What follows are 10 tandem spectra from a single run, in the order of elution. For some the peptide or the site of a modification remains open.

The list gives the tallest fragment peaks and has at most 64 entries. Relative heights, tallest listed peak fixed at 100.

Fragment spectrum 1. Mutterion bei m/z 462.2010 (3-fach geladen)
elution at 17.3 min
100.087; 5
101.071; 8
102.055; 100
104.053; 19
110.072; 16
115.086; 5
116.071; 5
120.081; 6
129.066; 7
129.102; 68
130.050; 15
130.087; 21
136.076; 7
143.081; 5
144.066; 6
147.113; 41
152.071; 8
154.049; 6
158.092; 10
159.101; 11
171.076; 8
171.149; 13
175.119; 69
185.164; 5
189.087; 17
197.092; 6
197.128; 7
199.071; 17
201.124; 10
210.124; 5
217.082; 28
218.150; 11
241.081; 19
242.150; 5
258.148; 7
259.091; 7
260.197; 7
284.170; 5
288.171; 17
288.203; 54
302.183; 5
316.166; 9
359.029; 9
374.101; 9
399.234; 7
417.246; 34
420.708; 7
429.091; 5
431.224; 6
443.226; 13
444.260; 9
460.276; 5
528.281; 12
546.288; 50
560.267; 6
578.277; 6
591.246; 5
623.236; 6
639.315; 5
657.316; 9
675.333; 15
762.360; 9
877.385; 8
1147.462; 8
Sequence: TTSSMDPNDM[Oxidation]LR at M+1 (30%); alternatively TTSSM[Oxidation]DPNDMLR at M+1 (10%)
Measured neutral mass: 1383.581 Da (M+1 peak)
Fragment assignments for the leading candidate:
100.087; 5 <unassigned>
101.071; 8 <unassigned>
102.055; 100 <unassigned>
104.053; 19 <M immonium>
110.072; 16 <unassigned>
115.086; 5 <unassigned>
116.071; 5 <unassigned>
120.081; 6 <unassigned>
129.066; 7 <unassigned>
129.102; 68 <unassigned>
130.050; 15 <unassigned>
130.087; 21 <unassigned>
136.076; 7 <unassigned>
143.081; 5 <unassigned>
144.066; 6 <unassigned>
147.113; 41 <unassigned>
152.071; 8 <unassigned>
154.049; 6 <unassigned>
158.092; 10 <y1-NH3>
159.101; 11 <unassigned>
171.076; 8 <unassigned>
171.149; 13 <unassigned>
175.119; 69 <y1>
185.164; 5 <unassigned>
189.087; 17 <unassigned>
197.092; 6 <unassigned>
197.128; 7 <unassigned>
199.071; 17 <unassigned>
201.124; 10 <unassigned>
210.124; 5 <unassigned>
217.082; 28 <unassigned>
218.150; 11 <unassigned>
241.081; 19 <unassigned>
242.150; 5 <unassigned>
258.148; 7 <unassigned>
259.091; 7 <unassigned>
260.197; 7 <unassigned>
284.170; 5 <unassigned>
288.171; 17 <unassigned>
288.203; 54 <y2>
302.183; 5 <unassigned>
316.166; 9 <unassigned>
359.029; 9 <unassigned>
374.101; 9 <unassigned>
399.234; 7 <unassigned>
417.246; 34 <unassigned>
420.708; 7 <unassigned>
429.091; 5 <unassigned>
431.224; 6 <unassigned>
443.226; 13 <unassigned>
444.260; 9 <unassigned>
460.276; 5 <unassigned>
528.281; 12 <unassigned>
546.288; 50 <unassigned>
560.267; 6 <unassigned>
578.277; 6 <unassigned>
591.246; 5 <y10²⁺>
623.236; 6 <b6>
639.315; 5 <unassigned>
657.316; 9 <unassigned>
675.333; 15 <unassigned>
762.360; 9 <unassigned>
877.385; 8 <unassigned>
1147.462; 8 <unassigned>

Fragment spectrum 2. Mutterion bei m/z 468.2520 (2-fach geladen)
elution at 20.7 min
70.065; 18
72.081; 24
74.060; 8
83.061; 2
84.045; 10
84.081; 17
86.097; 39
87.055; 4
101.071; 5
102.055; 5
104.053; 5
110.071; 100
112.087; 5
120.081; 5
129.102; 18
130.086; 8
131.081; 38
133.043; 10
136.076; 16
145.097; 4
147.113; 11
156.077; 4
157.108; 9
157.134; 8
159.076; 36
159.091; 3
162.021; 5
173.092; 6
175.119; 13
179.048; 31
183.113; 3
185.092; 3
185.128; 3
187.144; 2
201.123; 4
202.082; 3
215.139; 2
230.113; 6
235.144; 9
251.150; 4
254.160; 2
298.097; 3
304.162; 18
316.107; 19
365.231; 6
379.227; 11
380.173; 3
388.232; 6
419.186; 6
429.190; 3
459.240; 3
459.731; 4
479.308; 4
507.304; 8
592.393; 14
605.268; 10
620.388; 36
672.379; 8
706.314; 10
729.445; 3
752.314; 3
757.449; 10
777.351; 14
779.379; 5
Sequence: RPPGVLHC[Carbamidomethyl] (98%)
Modifications: carbamidomethylation on C8
Elemental formula: C40H66N14O10S
Measured neutral mass: 934.489 Da
Residues the ladder does not order: P3-V5
Fragment assignments:
70.065; 18 <P immonium>
72.081; 24 <V immonium>
74.060; 8 <unassigned>
83.061; 2 <unassigned>
84.045; 10 <unassigned>
84.081; 17 <unassigned>
86.097; 39 <L/I immonium>
87.055; 4 <unassigned>
101.071; 5 <unassigned>
102.055; 5 <unassigned>
104.053; 5 <unassigned>
110.071; 100 <H immonium>
112.087; 5 <R-NH3 immonium>
120.081; 5 <unassigned>
129.102; 18 <unassigned>
130.086; 8 <unassigned>
131.081; 38 <unassigned>
133.043; 10 <C(cam) immonium>
136.076; 16 <unassigned>
145.097; 4 <unassigned>
147.113; 11 <unassigned>
156.077; 4 <unassigned>
157.108; 9 <unassigned>
157.134; 8 <unassigned>
159.076; 36 <unassigned>
159.091; 3 <unassigned>
162.021; 5 <unassigned>
173.092; 6 <unassigned>
175.119; 13 <unassigned>
179.048; 31 <y1>
183.113; 3 <unassigned>
185.092; 3 <unassigned>
185.128; 3 <unassigned>
187.144; 2 <unassigned>
201.123; 4 <unassigned>
202.082; 3 <unassigned>
215.139; 2 <unassigned>
230.113; 6 <unassigned>
235.144; 9 <unassigned>
251.150; 4 <int. LH>
254.160; 2 <b2>
298.097; 3 <y2-H2O>
304.162; 18 <unassigned>
316.107; 19 <y2>
365.231; 6 <unassigned>
379.227; 11 <b7²⁺>
380.173; 3 <unassigned>
388.232; 6 <unassigned>
419.186; 6 <unassigned>
429.190; 3 <y3>
459.240; 3 <parent-H2O²⁺>
459.731; 4 <parent-NH3²⁺>
479.308; 4 <a5>
507.304; 8 <b5>
592.393; 14 <a6>
605.268; 10 <unassigned>
620.388; 36 <b6>
672.379; 8 <unassigned>
706.314; 10 <unassigned>
729.445; 3 <unassigned>
752.314; 3 <unassigned>
757.449; 10 <b7>
777.351; 14 <unassigned>
779.379; 5 <y7>

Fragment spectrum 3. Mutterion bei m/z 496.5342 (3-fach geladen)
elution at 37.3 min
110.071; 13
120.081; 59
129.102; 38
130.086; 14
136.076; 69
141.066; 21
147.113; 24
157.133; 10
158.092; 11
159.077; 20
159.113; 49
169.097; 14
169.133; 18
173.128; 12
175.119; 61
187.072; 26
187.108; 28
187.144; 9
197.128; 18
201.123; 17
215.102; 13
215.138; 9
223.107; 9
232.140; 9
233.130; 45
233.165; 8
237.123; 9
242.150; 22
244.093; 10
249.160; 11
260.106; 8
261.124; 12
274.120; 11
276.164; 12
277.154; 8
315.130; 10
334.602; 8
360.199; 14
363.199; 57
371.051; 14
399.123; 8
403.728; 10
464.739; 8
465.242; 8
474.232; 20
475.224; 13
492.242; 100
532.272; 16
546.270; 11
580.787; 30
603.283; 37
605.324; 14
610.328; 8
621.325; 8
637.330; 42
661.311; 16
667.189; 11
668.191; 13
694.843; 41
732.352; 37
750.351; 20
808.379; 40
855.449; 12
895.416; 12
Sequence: ADQLADESLESTR, carrying an iron(III) ion in place of three protons (+52.911 Da) at an undetermined site (90%)
Measured neutral mass: 1486.581 Da
Fragment assignments:
110.071; 13 <unassigned>
120.081; 59 <unassigned>
129.102; 38 <unassigned>
130.086; 14 <unassigned>
136.076; 69 <unassigned>
141.066; 21 <unassigned>
147.113; 24 <unassigned>
157.133; 10 <unassigned>
158.092; 11 <y1-NH3>
159.077; 20 <a2>
159.113; 49 <unassigned>
169.097; 14 <unassigned>
169.133; 18 <unassigned>
173.128; 12 <unassigned>
175.119; 61 <y1>
187.072; 26 <b2>
187.108; 28 <unassigned>
187.144; 9 <unassigned>
197.128; 18 <unassigned>
201.123; 17 <unassigned>
215.102; 13 <unassigned>
215.138; 9 <unassigned>
223.107; 9 <unassigned>
232.140; 9 <unassigned>
233.130; 45 <unassigned>
233.165; 8 <unassigned>
237.123; 9 <unassigned>
242.150; 22 <unassigned>
244.093; 10 <unassigned>
249.160; 11 <unassigned>
260.106; 8 <unassigned>
261.124; 12 <unassigned>
274.120; 11 <unassigned>
276.164; 12 <y2>
277.154; 8 <unassigned>
315.130; 10 <b3>
334.602; 8 <unassigned>
360.199; 14 <unassigned>
363.199; 57 <y3>
371.051; 14 <unassigned>
399.123; 8 <unassigned>
403.728; 10 <unassigned>
464.739; 8 <unassigned>
465.242; 8 <unassigned>
474.232; 20 <y4-H2O>
475.224; 13 <unassigned>
492.242; 100 <y4>
532.272; 16 <unassigned>
546.270; 11 <unassigned>
580.787; 30 <unassigned>
603.283; 37 <unassigned>
605.324; 14 <y5>
610.328; 8 <unassigned>
621.325; 8 <unassigned>
637.330; 42 <unassigned>
661.311; 16 <unassigned>
667.189; 11 <b6>
668.191; 13 <unassigned>
694.843; 41 <unassigned>
732.352; 37 <unassigned>
750.351; 20 <unassigned>
808.379; 40 <unassigned>
855.449; 12 <unassigned>
895.416; 12 <unassigned>

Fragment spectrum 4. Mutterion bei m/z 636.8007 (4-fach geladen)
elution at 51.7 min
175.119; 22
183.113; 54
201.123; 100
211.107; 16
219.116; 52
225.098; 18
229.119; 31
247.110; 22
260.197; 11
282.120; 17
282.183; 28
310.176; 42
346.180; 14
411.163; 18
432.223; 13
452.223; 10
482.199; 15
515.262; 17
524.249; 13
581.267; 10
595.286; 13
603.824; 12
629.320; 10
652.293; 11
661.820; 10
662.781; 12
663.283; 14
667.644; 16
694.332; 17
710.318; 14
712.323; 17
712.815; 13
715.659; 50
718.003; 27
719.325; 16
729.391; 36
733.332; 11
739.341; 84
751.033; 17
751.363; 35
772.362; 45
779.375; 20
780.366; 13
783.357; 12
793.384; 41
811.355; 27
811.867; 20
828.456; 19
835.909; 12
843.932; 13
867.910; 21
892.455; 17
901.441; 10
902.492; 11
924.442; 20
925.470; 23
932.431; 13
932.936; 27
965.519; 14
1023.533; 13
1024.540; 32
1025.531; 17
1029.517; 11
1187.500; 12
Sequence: EVVAGSHELGQDYEHVTM[Oxidation]LQER at M+1 (80%); alternatively EVVAGSHELGQ[Deamidated]DYEHVTM[Oxidation]LQER (5%)
Measured neutral mass: 2543.174 Da (M+1 peak)
Fragment assignments for the leading candidate:
175.119; 22 <y1>
183.113; 54 <unassigned>
201.123; 100 <a2>
211.107; 16 <b2-H2O>
219.116; 52 <unassigned>
225.098; 18 <int. SH>
229.119; 31 <b2>
247.110; 22 <unassigned>
260.197; 11 <unassigned>
282.120; 17 <int. GSH>
282.183; 28 <unassigned>
310.176; 42 <b3-H2O>
346.180; 14 <unassigned>
411.163; 18 <int. GSHE>
432.223; 13 <y3>
452.223; 10 <unassigned>
482.199; 15 <unassigned>
515.262; 17 <y8²⁺>
524.249; 13 <unassigned>
581.267; 10 <unassigned>
595.286; 13 <unassigned>
603.824; 12 <unassigned>
629.320; 10 <unassigned>
652.293; 11 <unassigned>
661.820; 10 <unassigned>
662.781; 12 <unassigned>
663.283; 14 <unassigned>
667.644; 16 <y16³⁺>
694.332; 17 <unassigned>
710.318; 14 <y11-NH3²⁺>
712.323; 17 <unassigned>
712.815; 13 <unassigned>
715.659; 50 <y18³⁺>
718.003; 27 <unassigned>
719.325; 16 <unassigned>
729.391; 36 <y6-CH4SO>
733.332; 11 <unassigned>
739.341; 84 <y19³⁺>
751.033; 17 <unassigned>
751.363; 35 <unassigned>
772.362; 45 <y20³⁺>
779.375; 20 <unassigned>
780.366; 13 <unassigned>
783.357; 12 <unassigned>
793.384; 41 <y6>
811.355; 27 <unassigned>
811.867; 20 <unassigned>
828.456; 19 <y7-CH4SO>
835.909; 12 <y14-CH4SO²⁺>
843.932; 13 <unassigned>
867.910; 21 <y14²⁺>
892.455; 17 <y7>
901.441; 10 <unassigned>
902.492; 11 <unassigned>
924.442; 20 <unassigned>
925.470; 23 <unassigned>
932.431; 13 <y15²⁺>
932.936; 27 <y15²⁺ M+1>
965.519; 14 <y8-CH4SO>
1023.533; 13 <unassigned>
1024.540; 32 <unassigned>
1025.531; 17 <unassigned>
1029.517; 11 <y8>
1187.500; 12 <unassigned>

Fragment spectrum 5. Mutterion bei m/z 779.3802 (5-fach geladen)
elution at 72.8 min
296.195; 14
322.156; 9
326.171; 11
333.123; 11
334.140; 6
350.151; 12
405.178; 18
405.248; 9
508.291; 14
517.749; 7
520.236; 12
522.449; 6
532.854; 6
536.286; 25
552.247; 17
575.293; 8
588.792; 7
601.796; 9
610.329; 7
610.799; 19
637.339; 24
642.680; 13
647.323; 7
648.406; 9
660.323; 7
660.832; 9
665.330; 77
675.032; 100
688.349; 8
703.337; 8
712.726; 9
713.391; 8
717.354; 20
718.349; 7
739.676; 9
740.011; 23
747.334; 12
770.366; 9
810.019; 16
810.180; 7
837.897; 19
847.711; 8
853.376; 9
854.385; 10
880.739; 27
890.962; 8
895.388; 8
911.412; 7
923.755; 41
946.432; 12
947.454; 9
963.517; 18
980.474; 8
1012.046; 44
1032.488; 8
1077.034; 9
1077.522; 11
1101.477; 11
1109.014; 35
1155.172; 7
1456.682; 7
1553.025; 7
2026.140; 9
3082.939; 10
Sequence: SPSPTVHASSTPAVNIQPDIAGGWDWHTKPGGFGM[Oxidation]GSK at M+2 (35%); alternatively SPSPTVHASSTPAVNIQPDIAGGWDWHTKP[Oxidation]GGFGMGSK at M+2 (20%)
Measured neutral mass: 3891.865 Da (M+2 peak)
Fragment assignments for the leading candidate:
296.195; 14 <unassigned>
322.156; 9 <unassigned>
326.171; 11 <unassigned>
333.123; 11 <unassigned>
334.140; 6 <unassigned>
350.151; 12 <unassigned>
405.178; 18 <unassigned>
405.248; 9 <unassigned>
508.291; 14 <unassigned>
517.749; 7 <b11-H2O²⁺>
520.236; 12 <unassigned>
522.449; 6 <unassigned>
532.854; 6 <unassigned>
536.286; 25 <unassigned>
552.247; 17 <unassigned>
575.293; 8 <unassigned>
588.792; 7 <unassigned>
601.796; 9 <b13-H2O²⁺>
610.329; 7 <unassigned>
610.799; 19 <b13²⁺>
637.339; 24 <unassigned>
642.680; 13 <unassigned>
647.323; 7 <unassigned>
648.406; 9 <unassigned>
660.323; 7 <unassigned>
660.832; 9 <unassigned>
665.330; 77 <unassigned>
675.032; 100 <unassigned>
688.349; 8 <unassigned>
703.337; 8 <y13²⁺>
712.726; 9 <unassigned>
713.391; 8 <unassigned>
717.354; 20 <b15²⁺>
718.349; 7 <unassigned>
739.676; 9 <y21³⁺>
740.011; 23 <y21³⁺ M+1>
747.334; 12 <unassigned>
770.366; 9 <unassigned>
810.019; 16 <unassigned>
810.180; 7 <unassigned>
837.897; 19 <unassigned>
847.711; 8 <unassigned>
853.376; 9 <unassigned>
854.385; 10 <unassigned>
880.739; 27 <unassigned>
890.962; 8 <unassigned>
895.388; 8 <unassigned>
911.412; 7 <unassigned>
923.755; 41 <unassigned>
946.432; 12 <y18²⁺>
947.454; 9 <unassigned>
963.517; 18 <unassigned>
980.474; 8 <unassigned>
1012.046; 44 <unassigned>
1032.488; 8 <unassigned>
1077.034; 9 <unassigned>
1077.522; 11 <unassigned>
1101.477; 11 <unassigned>
1109.014; 35 <y21²⁺>
1155.172; 7 <unassigned>
1456.682; 7 <unassigned>
1553.025; 7 <unassigned>
2026.140; 9 <unassigned>
3082.939; 10 <unassigned>

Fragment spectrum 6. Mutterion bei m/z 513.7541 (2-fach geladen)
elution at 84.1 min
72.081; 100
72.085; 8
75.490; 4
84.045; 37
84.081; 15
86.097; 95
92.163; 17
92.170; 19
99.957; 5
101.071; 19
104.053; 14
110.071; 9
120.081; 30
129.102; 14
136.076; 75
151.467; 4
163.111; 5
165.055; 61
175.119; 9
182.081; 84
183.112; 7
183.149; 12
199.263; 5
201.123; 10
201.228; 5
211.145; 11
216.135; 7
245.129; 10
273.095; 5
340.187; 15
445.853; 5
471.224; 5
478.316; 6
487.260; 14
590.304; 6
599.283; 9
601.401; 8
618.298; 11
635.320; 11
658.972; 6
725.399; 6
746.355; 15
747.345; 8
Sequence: FPLEMQVY (98%)
Modifications: none
Elemental formula: C49H71N9O13S
Measured neutral mass: 1025.494 Da
Residues the ladder does not order: F1-P2, L3-E4
Fragment assignments:
72.081; 100 <V immonium>
72.085; 8 <unassigned>
75.490; 4 <unassigned>
84.045; 37 <E-H2O immonium>
84.081; 15 <unassigned>
86.097; 95 <L/I immonium>
92.163; 17 <unassigned>
92.170; 19 <unassigned>
99.957; 5 <unassigned>
101.071; 19 <Q immonium>
104.053; 14 <M immonium>
110.071; 9 <unassigned>
120.081; 30 <F immonium>
129.102; 14 <unassigned>
136.076; 75 <Y immonium>
151.467; 4 <unassigned>
163.111; 5 <unassigned>
165.055; 61 <unassigned>
175.119; 9 <unassigned>
182.081; 84 <y1>
183.112; 7 <unassigned>
183.149; 12 <int. PL-CO>
199.263; 5 <unassigned>
201.123; 10 <unassigned>
201.228; 5 <unassigned>
211.145; 11 <int. PL>
216.135; 7 <unassigned>
245.129; 10 <b2>
273.095; 5 <unassigned>
340.187; 15 <int. PLE>
445.853; 5 <unassigned>
471.224; 5 <unassigned>
478.316; 6 <unassigned>
487.260; 14 <b4>
590.304; 6 <a5>
599.283; 9 <int. PLEMQ>
601.401; 8 <unassigned>
618.298; 11 <b5>
635.320; 11 <unassigned>
658.972; 6 <unassigned>
725.399; 6 <unassigned>
746.355; 15 <b6>
747.345; 8 <unassigned>

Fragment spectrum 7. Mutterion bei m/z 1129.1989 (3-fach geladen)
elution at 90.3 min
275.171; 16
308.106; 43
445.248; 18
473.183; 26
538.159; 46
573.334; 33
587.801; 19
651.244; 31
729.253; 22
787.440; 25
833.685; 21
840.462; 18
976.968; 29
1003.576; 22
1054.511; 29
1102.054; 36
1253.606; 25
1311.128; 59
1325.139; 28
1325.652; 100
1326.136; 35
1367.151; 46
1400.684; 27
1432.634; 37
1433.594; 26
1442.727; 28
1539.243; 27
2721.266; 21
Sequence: FC[Carbamidomethyl]DDILDSYFRPGPGGVSPAGQEMVDANLQK at M+2 (65%); alternatively FC[Carbamidomethyl]DDILDSYFRPGPGGVSPAGQ[Deamidated]EMVDANLQK at M+1 (25%)
Measured neutral mass: 3384.575 Da (M+2 peak)
Fragment assignments for the leading candidate:
275.171; 16 <y2>
308.106; 43 <b2>
445.248; 18 <unassigned>
473.183; 26 <unassigned>
538.159; 46 <b4>
573.334; 33 <y5>
587.801; 19 <unassigned>
651.244; 31 <b5>
729.253; 22 <unassigned>
787.440; 25 <y7>
833.685; 21 <unassigned>
840.462; 18 <unassigned>
976.968; 29 <unassigned>
1003.576; 22 <unassigned>
1054.511; 29 <unassigned>
1102.054; 36 <unassigned>
1253.606; 25 <unassigned>
1311.128; 59 <unassigned>
1325.139; 28 <unassigned>
1325.652; 100 <unassigned>
1326.136; 35 <unassigned>
1367.151; 46 <y26²⁺>
1400.684; 27 <y13>
1432.634; 37 <b11>
1433.594; 26 <unassigned>
1442.727; 28 <unassigned>
1539.243; 27 <unassigned>
2721.266; 21 <unassigned>

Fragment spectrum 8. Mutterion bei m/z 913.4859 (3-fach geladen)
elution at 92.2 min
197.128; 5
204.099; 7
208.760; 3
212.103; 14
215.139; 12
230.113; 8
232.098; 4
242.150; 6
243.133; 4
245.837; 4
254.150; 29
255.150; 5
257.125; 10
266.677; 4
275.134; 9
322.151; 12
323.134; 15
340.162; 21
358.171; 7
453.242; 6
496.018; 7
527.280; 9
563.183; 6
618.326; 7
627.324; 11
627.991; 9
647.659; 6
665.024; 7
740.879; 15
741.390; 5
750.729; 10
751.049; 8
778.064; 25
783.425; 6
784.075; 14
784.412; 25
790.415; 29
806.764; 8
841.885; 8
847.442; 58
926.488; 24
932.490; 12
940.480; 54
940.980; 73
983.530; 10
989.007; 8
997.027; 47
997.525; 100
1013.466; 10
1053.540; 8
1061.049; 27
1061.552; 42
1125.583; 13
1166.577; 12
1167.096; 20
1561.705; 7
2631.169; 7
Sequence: no confident match
Measured neutral mass: 2737.436 Da

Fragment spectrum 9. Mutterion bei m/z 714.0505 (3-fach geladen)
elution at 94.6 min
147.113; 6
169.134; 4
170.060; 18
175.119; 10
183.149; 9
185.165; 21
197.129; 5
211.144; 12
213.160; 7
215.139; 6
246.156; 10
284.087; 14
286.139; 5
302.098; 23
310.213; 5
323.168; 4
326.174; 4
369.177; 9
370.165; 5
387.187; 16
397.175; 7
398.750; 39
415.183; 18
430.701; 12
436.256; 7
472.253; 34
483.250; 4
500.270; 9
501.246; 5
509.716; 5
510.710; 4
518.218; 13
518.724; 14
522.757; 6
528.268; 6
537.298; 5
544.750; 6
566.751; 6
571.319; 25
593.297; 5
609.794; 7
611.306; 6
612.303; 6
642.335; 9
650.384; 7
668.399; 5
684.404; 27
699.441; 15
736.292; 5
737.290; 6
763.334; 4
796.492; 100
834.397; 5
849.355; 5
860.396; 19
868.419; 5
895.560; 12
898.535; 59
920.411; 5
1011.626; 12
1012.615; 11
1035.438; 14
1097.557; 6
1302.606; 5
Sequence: LVNQEVLADPLVPPQLTIK plus an iron(III) ion in place of three protons (+52.911 Da), site not determined (90%)
Measured neutral mass: 2139.130 Da
Fragment assignments:
147.113; 6 <y1>
169.134; 4 <unassigned>
170.060; 18 <unassigned>
175.119; 10 <unassigned>
183.149; 9 <unassigned>
185.165; 21 <a2>
197.129; 5 <unassigned>
211.144; 12 <unassigned>
213.160; 7 <b2>
215.139; 6 <unassigned>
246.156; 10 <unassigned>
284.087; 14 <unassigned>
286.139; 5 <unassigned>
302.098; 23 <unassigned>
310.213; 5 <int. PLV>
323.168; 4 <unassigned>
326.174; 4 <int. DPL>
369.177; 9 <unassigned>
370.165; 5 <unassigned>
387.187; 16 <unassigned>
397.175; 7 <unassigned>
398.750; 39 <y7²⁺>
415.183; 18 <unassigned>
430.701; 12 <unassigned>
436.256; 7 <int. PPQL>
472.253; 34 <unassigned>
483.250; 4 <unassigned>
500.270; 9 <unassigned>
501.246; 5 <unassigned>
509.716; 5 <unassigned>
510.710; 4 <unassigned>
518.218; 13 <unassigned>
518.724; 14 <unassigned>
522.757; 6 <unassigned>
528.268; 6 <unassigned>
537.298; 5 <unassigned>
544.750; 6 <unassigned>
566.751; 6 <unassigned>
571.319; 25 <unassigned>
593.297; 5 <unassigned>
609.794; 7 <unassigned>
611.306; 6 <unassigned>
612.303; 6 <unassigned>
642.335; 9 <unassigned>
650.384; 7 <int. PPQLTI>
668.399; 5 <unassigned>
684.404; 27 <unassigned>
699.441; 15 <y6>
736.292; 5 <unassigned>
737.290; 6 <unassigned>
763.334; 4 <unassigned>
796.492; 100 <y7>
834.397; 5 <unassigned>
849.355; 5 <unassigned>
860.396; 19 <unassigned>
868.419; 5 <unassigned>
895.560; 12 <y8>
898.535; 59 <unassigned>
920.411; 5 <b8>
1011.626; 12 <unassigned>
1012.615; 11 <unassigned>
1035.438; 14 <b9>
1097.557; 6 <unassigned>
1302.606; 5 <unassigned>

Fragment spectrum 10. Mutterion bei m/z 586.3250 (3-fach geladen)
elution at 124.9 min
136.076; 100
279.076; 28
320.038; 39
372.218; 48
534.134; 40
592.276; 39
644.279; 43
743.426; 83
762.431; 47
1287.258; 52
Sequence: unassigned
Measured neutral mass: 1755.953 Da

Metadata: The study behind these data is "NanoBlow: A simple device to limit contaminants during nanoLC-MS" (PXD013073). Species: Mus musculus. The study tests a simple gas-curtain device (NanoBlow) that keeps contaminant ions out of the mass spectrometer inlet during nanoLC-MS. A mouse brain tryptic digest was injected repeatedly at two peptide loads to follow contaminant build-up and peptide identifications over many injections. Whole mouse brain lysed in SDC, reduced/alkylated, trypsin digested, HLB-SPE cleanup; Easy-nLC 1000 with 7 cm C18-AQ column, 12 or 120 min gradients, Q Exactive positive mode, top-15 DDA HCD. Recorded for this sample: material: brain tryptic digest; dose: 100 ng peptide injected. Protein digestion was performed with trypsin. Fragmentation was carried out by HCD, with Q Exactive as the instrument.